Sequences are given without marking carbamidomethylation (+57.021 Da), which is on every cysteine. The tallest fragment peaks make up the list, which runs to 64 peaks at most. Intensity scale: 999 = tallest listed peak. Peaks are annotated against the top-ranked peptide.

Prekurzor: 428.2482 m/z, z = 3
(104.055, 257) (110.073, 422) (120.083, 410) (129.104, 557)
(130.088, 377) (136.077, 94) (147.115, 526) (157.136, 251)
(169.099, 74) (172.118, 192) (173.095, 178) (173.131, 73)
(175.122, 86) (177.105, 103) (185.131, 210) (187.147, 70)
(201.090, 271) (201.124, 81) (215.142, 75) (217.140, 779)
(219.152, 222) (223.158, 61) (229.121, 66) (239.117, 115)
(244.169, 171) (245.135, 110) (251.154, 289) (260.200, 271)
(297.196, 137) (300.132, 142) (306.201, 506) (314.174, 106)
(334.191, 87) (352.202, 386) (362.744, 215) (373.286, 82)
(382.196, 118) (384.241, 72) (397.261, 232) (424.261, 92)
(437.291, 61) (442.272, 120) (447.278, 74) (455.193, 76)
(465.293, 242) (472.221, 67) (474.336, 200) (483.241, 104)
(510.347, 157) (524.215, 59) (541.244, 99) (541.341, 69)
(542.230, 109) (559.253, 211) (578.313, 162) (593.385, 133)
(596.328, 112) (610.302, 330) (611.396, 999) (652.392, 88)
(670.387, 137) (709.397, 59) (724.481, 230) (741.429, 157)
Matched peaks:
611.396  y5
129.104  y1-H2O
147.115  y1
306.201  y5++
110.073  imm. H
352.202  int(TLH)
130.088  y1-NH3
260.200  y2
397.261  y3
724.481  y6
362.744  y6++
559.253  b5
510.347  y4
297.196  y5-H2O++
593.385  y5-H2O
542.230  b5-NH3
541.244  b5-H2O
334.191  int(TLH-H2O)
455.193  b4-NH3
472.221  b4
Best candidate: NKDNSLTLHLK - near certain
PTMs: none
Chemical formula: C55H95N17O18
Precursor mass error: +14.5 ppm
Share of listed intensity explained: 46%
Cleavages seen: 7 of 10
Species: Carnobacterium maltaromaticum
Precursor neutral mass: 1281.723 Da
Stretches of unproven order: N1-N4
Apparently also in the isolation window: LAEVPTPK, charge 2, m/z 427.76; its peaks: b2 185.131, y2 244.169, b3 314.174, y4 442.272, y5 541.341, y6 670.387, y7 741.429

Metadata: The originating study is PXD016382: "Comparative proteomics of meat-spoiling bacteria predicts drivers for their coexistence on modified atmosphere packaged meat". The sample: material: bacterial cells; medium: meat simulation medium; time: exponential growth phase. Protein digestion was performed with trypsin. Recorded with HCD fragmentation (instrument: Q Exactive HF-X).